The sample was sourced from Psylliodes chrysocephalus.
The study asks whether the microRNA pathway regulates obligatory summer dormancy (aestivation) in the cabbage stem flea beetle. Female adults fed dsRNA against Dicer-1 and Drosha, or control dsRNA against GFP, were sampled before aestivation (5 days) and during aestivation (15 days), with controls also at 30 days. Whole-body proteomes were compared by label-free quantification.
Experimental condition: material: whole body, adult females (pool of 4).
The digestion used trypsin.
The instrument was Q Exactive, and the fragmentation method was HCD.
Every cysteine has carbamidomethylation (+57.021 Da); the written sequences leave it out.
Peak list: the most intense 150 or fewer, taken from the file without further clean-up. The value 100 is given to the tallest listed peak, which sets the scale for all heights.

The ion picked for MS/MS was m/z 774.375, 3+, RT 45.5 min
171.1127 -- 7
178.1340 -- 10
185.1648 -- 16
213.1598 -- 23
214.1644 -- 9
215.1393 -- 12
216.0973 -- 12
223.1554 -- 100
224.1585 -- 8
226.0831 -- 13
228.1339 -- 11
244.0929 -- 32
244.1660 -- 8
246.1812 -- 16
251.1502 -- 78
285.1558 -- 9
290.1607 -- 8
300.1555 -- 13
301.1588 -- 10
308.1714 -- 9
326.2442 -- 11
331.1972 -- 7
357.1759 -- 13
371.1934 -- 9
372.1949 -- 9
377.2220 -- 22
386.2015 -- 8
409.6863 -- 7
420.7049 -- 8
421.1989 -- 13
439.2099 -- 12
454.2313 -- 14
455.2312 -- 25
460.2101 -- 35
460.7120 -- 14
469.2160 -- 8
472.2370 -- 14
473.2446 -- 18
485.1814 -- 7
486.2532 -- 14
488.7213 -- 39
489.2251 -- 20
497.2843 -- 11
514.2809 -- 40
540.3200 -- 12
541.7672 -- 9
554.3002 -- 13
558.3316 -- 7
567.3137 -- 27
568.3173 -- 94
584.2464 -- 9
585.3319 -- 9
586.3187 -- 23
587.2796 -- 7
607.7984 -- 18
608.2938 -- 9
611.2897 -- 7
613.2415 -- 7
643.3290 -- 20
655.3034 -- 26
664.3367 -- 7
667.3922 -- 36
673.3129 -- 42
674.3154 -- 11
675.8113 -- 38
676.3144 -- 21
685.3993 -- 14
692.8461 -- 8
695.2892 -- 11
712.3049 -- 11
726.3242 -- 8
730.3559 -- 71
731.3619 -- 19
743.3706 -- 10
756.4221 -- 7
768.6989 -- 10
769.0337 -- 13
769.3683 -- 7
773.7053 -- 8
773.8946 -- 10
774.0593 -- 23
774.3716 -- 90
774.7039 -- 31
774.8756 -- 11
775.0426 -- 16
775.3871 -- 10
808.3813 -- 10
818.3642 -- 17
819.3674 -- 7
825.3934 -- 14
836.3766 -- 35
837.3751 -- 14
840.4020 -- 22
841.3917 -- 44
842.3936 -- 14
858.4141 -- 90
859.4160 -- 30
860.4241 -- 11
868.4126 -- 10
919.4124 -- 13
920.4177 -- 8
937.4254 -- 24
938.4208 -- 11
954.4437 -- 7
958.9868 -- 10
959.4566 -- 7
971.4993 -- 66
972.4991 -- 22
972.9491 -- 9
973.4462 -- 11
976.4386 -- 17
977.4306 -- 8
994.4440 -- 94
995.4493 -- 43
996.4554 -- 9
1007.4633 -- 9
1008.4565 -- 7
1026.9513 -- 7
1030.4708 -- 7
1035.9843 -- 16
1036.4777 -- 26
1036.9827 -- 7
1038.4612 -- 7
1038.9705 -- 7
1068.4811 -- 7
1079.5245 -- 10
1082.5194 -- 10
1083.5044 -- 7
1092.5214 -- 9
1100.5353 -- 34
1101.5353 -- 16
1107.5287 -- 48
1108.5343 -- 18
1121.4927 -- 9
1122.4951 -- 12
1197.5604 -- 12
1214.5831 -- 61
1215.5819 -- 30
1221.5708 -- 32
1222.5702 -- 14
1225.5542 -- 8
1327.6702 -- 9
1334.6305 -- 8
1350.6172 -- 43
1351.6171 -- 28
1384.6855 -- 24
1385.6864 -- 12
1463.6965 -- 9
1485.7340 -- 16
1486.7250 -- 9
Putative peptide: HIGMFSYTGLNEIQSEHMVK (99%)
Explained peaks: 246.1812 -> y2; 377.2220 -> y3; 514.2809 -> y4; 643.3290 -> y5; 730.3559 -> y6; 858.4141 -> y7; 971.4993 -> y8; 486.2532 -> y8²⁺; 1100.5353 -> y9; 1214.5831 -> y10; 607.7984 -> y10²⁺; 1327.6702 -> y11; 664.3367 -> y11²⁺; 1384.6855 -> y12; 692.8461 -> y12²⁺; 1485.7340 -> y13; 743.3706 -> y13²⁺; 868.4126 -> y15²⁺; 1035.9843 -> y18²⁺; 1092.5214 -> y19²⁺; 251.1502 -> b2; 308.1714 -> b3; 439.2099 -> b4; 673.3129 -> b6; 836.3766 -> b7; 937.4254 -> b8; 469.2160 -> b8²⁺; 994.4440 -> b9; 1107.5287 -> b10; 1221.5708 -> b11; 611.2897 -> b11²⁺; 1350.6172 -> b12; 675.8113 -> b12²⁺; 1463.6965 -> b13; 972.9491 -> b17²⁺; 1038.4612 -> b18²⁺; 840.4020 -> y7-H2O; 841.3917 -> y7-NH3; 420.7049 -> y7-H2O²⁺; 1083.5044 -> y9-NH3; 541.7672 -> y9-H2O²⁺; 1197.5604 -> y10-NH3; 290.1607 -> b3-H2O; 421.1989 -> b4-H2O; 655.3034 -> b6-H2O; 818.3642 -> b7-H2O; 409.6863 -> b7-H2O²⁺; 919.4124 -> b8-H2O; 460.2101 -> b8-H2O²⁺; 976.4386 -> b9-H2O; 488.7213 -> b9-H2O²⁺; 223.1554 -> a2; 808.3813 -> a7; 768.6989 -> prec-NH3³⁺; 774.3716 -> prec³⁺; 171.1127 -> internal IG; 216.0973 -> internal QS; 226.0831 -> internal NE-H2O; 228.1339 -> internal LN; 244.0929 -> internal NE; 285.1558 -> internal GLN; 357.1759 -> internal LNE; 371.1934 -> internal EIQ; 386.2015 -> internal TGLN; 485.1814 -> internal SEHM; 224.1585 -> a2+i; 460.7120 -> b8-H2O²⁺+i; 489.2251 -> b9-H2O²⁺+i; 674.3154 -> b6+i; 676.3144 -> b12²⁺+i; 731.3619 -> y6+i; 769.0337 -> prec-NH3³⁺+i; 769.3683 -> prec-NH3³⁺+2i; 774.7039 -> prec³⁺+i; 775.0426 -> prec³⁺+2i; 819.3674 -> b7-H2O+i; 837.3751 -> b7+i; 842.3936 -> y7-NH3+i; 859.4160 -> y7+i; 860.4241 -> y7+2i; 920.4177 -> b8-H2O+i; 938.4208 -> b8+i; 972.4991 -> y8+i; 973.4462 -> b17²⁺+i; 995.4493 -> b9+i; 996.4554 -> b9+2i; 1036.4777 -> y18²⁺+i; 1036.9827 -> y18²⁺+2i; 1038.9705 -> b18²⁺+i; 1101.5353 -> y9+i; 1108.5343 -> b10+i; 1215.5819 -> y10+i; 1222.5702 -> b11+i; 1351.6171 -> b12+i; 1385.6864 -> y12+i; 1486.7250 -> y13+i